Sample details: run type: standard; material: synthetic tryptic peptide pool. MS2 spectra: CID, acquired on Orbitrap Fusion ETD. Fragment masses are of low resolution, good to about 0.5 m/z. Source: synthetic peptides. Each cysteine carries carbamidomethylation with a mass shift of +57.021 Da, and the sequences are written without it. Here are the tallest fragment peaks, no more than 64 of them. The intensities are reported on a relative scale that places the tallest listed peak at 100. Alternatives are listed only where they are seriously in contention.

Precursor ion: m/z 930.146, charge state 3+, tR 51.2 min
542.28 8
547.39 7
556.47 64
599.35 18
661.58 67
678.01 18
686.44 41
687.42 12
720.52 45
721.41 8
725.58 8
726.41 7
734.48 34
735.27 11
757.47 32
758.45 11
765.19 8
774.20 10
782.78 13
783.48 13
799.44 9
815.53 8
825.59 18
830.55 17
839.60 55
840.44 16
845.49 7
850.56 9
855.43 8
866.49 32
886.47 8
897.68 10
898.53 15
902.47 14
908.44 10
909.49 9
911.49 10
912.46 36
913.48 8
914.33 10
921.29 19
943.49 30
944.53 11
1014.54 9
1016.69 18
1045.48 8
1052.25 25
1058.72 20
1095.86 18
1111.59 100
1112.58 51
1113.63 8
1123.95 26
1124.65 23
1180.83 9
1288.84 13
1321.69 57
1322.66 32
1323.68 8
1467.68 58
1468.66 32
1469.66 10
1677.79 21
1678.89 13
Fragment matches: y(10) 1111.59; y(12)++ 661.58; y(10)++ 556.47; b(13) 1467.68; y(12) 1321.69; b(15)++ 839.60; y(10) M+1 1112.58; y(6) 686.44; b(13)++ 734.48; y(7) 757.47; y(12) M+1 1322.66; b(13) M+1 1468.66; y(8) 943.49; y(20)++ 1123.95; b(19)++ 1052.25; b(15) 1677.79; y(19)++ 1058.72; b(18)++ 1016.69; y(5) 599.35; b(20)++ 1095.86; b(12)++ 678.01; b(15)-H2O++ 830.55; b(15) M+1 1678.89; b(14)++ 782.78; y(23)++ 1288.84; y(6) M+1 687.42; y(7) M+1 758.45; y(8) M+1 944.53; y(17)++ or b(17)-H2O++ 914.33; y(21)++ 1180.83; y(16)++ 850.56; y(9) 1014.54; b(13)-H2O++ 725.58; b(5) 542.28; y(10)-H2O++ 547.39
ID: VLDTLMCQQAHGLPLPAWASPDVLR
P(correct): 0.99
Also possible: -
Modified residues: only the fixed ones | Formula: C124H198N34O35S2 | Bond coverage: 14 of 24 | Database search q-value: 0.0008 | Neutral mass: 2787.416 Da | Residues the ladder does not order: V1-L2, D3-T4, C7-Q9, A10-G12, P21-R25